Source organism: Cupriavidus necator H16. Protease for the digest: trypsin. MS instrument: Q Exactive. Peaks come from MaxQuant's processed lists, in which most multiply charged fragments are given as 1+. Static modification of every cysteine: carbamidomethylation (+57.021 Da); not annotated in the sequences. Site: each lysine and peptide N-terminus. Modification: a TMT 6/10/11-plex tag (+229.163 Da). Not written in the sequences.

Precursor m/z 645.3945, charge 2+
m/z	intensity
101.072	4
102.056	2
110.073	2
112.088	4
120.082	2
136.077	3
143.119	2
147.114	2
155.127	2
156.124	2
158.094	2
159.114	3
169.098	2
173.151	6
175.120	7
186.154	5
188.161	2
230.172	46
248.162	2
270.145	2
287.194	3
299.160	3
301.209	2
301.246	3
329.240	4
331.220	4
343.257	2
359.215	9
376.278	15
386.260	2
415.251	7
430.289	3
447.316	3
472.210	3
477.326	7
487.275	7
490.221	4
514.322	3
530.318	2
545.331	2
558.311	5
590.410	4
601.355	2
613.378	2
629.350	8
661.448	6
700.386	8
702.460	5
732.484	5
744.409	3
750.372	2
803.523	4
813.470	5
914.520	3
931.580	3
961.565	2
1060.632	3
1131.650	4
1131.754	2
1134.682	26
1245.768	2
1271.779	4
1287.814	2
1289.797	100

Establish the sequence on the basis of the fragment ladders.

The precursor sits at m/z 645.3945 with charge 2+, so the neutral mass is 1288.774 Da.

Stepping through the y ions from the C-terminus, beginning from water plus a proton (19.018):
y1 376.278: +357.260 = K(+229.16)
y2 477.326: +101.048 = T
y3 590.410: +113.084 = L/I
y4 661.448: +71.038 = A
y5 732.484: +71.036 = A
y6 803.523: +71.039 = A
y7 931.580: +128.057 = Q
Mass difference, last y ion to MH+: 358.20 = E with the terminal +229.16

In the b series, reading runs from the N-terminus and begins at a proton (1.007):
b1 359.215: +358.208 = E with the terminal +229.16
b2 487.275: +128.060 = Q
b3 558.311: +71.036 = A
b4 629.350: +71.039 = A
b5 700.386: +71.036 = A
b6 813.470: +113.084 = L/I
b7 914.520: +101.050 = T
From the final b ion to the whole peptide (MH+ minus water): 357.25 = K(+229.16)

This spectrum was matched to EQAAALTK, which has a computed mass of 1288.776 Da. The ladders do not distinguish L from I.

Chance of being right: 0.99
Ions assigned: 101.072 [immonium Q], 102.056 [immonium E], 230.172 [tag ion], 331.220 [a1], 359.215 [b1], 376.278 [y1], 477.326 [y2], 487.275 [b2], 530.318 [a3], 558.311 [b3], 590.410 [y3], 601.355 [a4], 629.350 [b4], 661.448 [y4], 700.386 [b5], 732.484 [y5], 803.523 [y6], 813.470 [b6], 914.520 [b7], 931.580 [y7], 1289.797 [p]